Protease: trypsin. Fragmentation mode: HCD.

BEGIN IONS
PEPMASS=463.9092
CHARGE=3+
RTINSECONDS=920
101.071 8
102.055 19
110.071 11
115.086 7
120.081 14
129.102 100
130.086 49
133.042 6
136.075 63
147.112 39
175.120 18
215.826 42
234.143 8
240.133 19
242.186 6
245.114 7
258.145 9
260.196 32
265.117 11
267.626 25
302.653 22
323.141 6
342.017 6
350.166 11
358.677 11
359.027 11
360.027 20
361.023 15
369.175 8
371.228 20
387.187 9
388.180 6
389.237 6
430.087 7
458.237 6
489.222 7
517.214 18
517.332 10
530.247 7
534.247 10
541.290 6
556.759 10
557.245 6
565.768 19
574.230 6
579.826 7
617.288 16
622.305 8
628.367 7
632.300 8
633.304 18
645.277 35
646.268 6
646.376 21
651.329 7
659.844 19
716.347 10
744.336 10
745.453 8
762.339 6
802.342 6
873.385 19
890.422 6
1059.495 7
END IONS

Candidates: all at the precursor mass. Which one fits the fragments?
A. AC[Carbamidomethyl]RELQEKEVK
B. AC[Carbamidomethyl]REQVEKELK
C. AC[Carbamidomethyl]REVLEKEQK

B (AC[Carbamidomethyl]REQVEKELK). Tally of matched b and y ions: 6 for A, 16 for B and 6 for C.

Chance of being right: 0.99
Peak labels: 147.11 (y1) | 260.20 (y2) | 389.24 (y3) | 517.33 (y4) | 646.38 (y5) | 745.45 (y6) | 579.83 (y9^2) | 659.84 (y10^2) | 388.18 (b3) | 517.21 (b4) | 645.28 (b5) | 323.14 (b5^2) | 744.34 (b6) | 873.39 (b7) | 565.77 (b9^2) | 622.31 (b10^2) | 129.10 (y1-H2O) | 130.09 (y1-NH3) | 242.19 (y2-H2O) | 371.23 (y3-H2O) | 628.37 (y5-H2O) | 651.33 (y10-NH3^2) | 556.76 (b9-H2O^2) | 557.25 (b9-NH3^2) | 489.22 (a4) | 716.35 (a6) | 458.24 (prec-NH3^3) | 369.18 (int EKE-H2O) | 387.19 (int EKE) | 101.07 (immonium Q) | 102.06 (immonium E) | 133.04 (immonium C(cam))